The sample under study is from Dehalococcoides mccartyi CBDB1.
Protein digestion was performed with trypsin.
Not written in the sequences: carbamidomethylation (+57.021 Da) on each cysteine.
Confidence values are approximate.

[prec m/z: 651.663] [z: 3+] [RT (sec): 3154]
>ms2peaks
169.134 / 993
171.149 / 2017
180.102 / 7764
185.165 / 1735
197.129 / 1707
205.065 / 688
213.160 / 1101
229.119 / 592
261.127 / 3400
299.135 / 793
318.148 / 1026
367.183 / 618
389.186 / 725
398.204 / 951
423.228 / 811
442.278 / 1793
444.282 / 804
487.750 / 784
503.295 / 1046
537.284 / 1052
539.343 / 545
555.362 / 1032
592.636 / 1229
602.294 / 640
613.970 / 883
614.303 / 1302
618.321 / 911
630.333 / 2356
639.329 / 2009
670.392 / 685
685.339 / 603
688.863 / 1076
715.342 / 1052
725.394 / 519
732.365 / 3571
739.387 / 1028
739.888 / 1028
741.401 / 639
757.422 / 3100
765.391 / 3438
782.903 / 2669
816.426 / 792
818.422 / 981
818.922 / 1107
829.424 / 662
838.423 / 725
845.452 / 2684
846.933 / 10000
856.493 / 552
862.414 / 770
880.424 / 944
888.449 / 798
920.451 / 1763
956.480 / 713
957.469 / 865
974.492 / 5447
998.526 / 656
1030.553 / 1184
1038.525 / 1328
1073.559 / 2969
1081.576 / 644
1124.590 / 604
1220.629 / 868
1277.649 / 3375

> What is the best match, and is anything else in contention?
LM[Oxidation]GASTVGFVEINDNNKK
P(correct): 99%
Next best: none close

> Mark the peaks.
y4+ (503.295), y5+ +D (618.321), y6+ +N (732.365), y7+ +I (845.452), y7++ (423.228), y8+ +E (974.492), y8++ (487.750), y9+ +V (1073.559), y9++ (537.284), y10+ +F (1220.629), y11+ +G (1277.649), y11++ (639.329), y12++ +V (688.863), y13++ +T (739.387), y14++ +S (782.903), y15++ +A (818.422), y16++ +G (846.933), y17++ +M[Oxidation] (920.451), y17+++ (613.970), b2+ +LM[Oxidation] (261.127), b3+ +G (318.148), b4+ +A (389.186), b9+ (880.424), y8-H2O+ (956.480), y8-NH3+ (957.469), y16-NH3++ (838.423), y17-CH4SO++ (888.449), b2-CH4SO+ (197.129), b8-H2O+ (715.342), b9-CH4SO+ (816.426), b9-H2O+ (862.414), p-CH4SO+++ (630.333), int. M[Oxidation]G (205.065), int. VE (229.119), y17+++ iso1 (614.303), y13++ iso1 (739.888), y15++ iso1 (818.922)